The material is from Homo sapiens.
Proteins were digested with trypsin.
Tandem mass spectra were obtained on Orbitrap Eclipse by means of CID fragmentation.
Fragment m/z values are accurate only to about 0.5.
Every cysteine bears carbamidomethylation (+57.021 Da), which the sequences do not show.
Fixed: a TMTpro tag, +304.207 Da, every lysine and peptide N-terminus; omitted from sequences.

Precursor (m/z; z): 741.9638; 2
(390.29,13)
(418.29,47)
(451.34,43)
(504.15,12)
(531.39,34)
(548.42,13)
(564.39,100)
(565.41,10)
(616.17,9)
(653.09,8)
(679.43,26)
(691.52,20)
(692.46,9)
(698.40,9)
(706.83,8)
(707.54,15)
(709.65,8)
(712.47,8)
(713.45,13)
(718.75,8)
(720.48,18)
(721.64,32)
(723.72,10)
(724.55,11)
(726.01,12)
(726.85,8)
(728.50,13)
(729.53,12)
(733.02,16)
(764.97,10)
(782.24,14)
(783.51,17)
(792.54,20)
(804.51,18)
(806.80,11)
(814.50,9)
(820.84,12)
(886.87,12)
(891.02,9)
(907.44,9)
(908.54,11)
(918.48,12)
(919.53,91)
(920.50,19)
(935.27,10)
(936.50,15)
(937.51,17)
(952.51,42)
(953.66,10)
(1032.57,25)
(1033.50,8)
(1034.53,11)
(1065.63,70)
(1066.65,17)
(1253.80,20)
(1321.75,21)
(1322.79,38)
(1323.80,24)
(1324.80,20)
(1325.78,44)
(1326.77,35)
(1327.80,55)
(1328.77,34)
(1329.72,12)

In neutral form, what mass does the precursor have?
Result 1481.913 Da; calc: (m/z − 1.00728) × 2.

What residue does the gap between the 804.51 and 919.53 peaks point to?
Spacing 115.02 -> aspartate (D), residue mass 115.03.

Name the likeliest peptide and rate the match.
IICLDLK
Match confidence: confident

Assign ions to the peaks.
390.29: a1
418.29: b1
451.34: y1
531.39: b2
564.39: y2
565.41: y2 13C
679.43: y3
691.52: b3
692.46: b3 13C
733.02: p-18^2+
792.54: y4
804.51: b4
919.53: b5
920.50: b5 13C
952.51: y5
953.66: y5 13C
1032.57: b6
1033.50: b6 13C
1065.63: y6
1066.65: y6 13C

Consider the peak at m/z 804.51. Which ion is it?
Assignment for m/z 804.51: b4, i.e. the first 4 residues (IICL), charge 1+.